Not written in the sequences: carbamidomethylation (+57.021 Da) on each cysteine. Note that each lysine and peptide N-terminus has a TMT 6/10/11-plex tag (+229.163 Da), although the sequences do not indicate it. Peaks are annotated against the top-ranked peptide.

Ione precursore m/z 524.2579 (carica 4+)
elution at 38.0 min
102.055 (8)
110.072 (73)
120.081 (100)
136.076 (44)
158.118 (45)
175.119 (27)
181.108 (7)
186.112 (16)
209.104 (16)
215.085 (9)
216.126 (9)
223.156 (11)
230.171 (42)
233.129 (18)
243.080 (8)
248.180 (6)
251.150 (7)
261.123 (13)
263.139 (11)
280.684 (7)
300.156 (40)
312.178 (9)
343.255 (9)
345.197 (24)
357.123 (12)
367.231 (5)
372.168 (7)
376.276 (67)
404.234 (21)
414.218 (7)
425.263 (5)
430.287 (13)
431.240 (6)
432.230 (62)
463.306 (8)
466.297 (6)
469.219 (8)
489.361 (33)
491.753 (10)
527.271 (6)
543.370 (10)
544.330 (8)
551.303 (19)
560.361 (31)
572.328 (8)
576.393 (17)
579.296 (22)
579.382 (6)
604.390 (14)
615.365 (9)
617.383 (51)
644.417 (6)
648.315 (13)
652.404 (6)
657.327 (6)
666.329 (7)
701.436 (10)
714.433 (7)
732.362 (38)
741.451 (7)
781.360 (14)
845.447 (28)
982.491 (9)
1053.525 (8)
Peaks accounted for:
* 175.119 = y1
* 312.178 = y2
* 425.263 = y3
* 572.328 = y4
* 732.362 = y5
* 845.447 = y6
* 982.491 = y7
* 491.753 = y7(2+)
* 1053.525 = y8
* 527.271 = y8(2+)
* 657.327 = y10(2+)
* 345.197 = b1
* 432.230 = b2
* 579.296 = b3
* 666.329 = b4
* 781.360 = b5
* 414.218 = b2-H2O
* 648.315 = b4-H2O
* 404.234 = a2
* 551.303 = a3
* 181.108 = int. AH-CO
* 209.104 = int. AH
* 223.156 = int. HI-CO
* 233.129 = int. PY-CO
* 251.150 = int. HI
* 261.123 = int. PY
* 372.168 = int. YAH
* 469.219 = int. PYAH
* 110.072 = Imm-H
* 120.081 = Imm-F
* 136.076 = Imm-Y
* 230.171 = whole tag
Rank 1: DSFSDPYAHICFLHR (prob. 0.99)
Mods: only the fixed ones
Formula: C92[13C]4H137N24[15N]O26S
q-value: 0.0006
Protein match: Myoferlin (MYOF, Q9NZM1)
Position in protein: 1157-1171
Order not shown by the fragments: P6-Y7

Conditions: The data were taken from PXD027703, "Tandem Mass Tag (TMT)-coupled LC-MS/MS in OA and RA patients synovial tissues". Species of origin: Homo sapiens. Quantitative proteomics comparing synovial tissue from rheumatoid arthritis and osteoarthritis patients undergoing joint replacement. Patient samples were pooled into three groups per disease, TMT-labelled, combined into one multiplex and fractionated by high pH reversed phase; each run is one fraction of the mixed sample. Recorded for this sample: run type: fraction series; material: synovial tissue; mixed groups: rheumatoid arthritis pools and osteoarthritis pools; extract: high pH reversed-phase peptide fraction. Proteins were proteolysed with trypsin. Peptides were fragmented with HCD and the spectra were recorded on Q Exactive.